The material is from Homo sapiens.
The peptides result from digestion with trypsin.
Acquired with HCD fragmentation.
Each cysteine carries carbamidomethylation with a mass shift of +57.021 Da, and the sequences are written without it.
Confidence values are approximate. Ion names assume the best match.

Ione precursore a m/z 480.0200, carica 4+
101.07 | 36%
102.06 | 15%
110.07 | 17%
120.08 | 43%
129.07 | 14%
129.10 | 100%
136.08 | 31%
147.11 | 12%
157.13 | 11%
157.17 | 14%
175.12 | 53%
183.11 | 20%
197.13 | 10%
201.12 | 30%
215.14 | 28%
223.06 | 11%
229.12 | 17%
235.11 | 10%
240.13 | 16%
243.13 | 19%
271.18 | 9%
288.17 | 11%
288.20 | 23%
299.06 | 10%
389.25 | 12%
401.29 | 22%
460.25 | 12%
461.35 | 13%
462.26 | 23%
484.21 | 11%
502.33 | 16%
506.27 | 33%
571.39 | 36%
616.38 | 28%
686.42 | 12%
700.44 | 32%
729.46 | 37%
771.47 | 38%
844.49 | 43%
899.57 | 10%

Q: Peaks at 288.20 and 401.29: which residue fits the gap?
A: gap=113.09; residue=leucine or isoleucine (L/I); residue mass=113.08

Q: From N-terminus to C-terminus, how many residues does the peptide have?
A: 17 residues in total.

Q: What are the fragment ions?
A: 175.12 (y1 +R), 288.20 (y2 +L), 401.29 (y3 +L), 571.39 (y5 +GL), 700.44 (y6 +E), 771.47 (y7 +A), 899.57 (y8 +K), 129.07 (b2 +GA), 271.18 (y2-NH3), 101.07 (a2), 102.06 (Imm-E), 120.08 (Imm-F)

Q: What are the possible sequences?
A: GALEEKDFQKAEGLLLR (prob. 90%)

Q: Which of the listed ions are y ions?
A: y1, y2, y3, y5, y6, y7 and y8.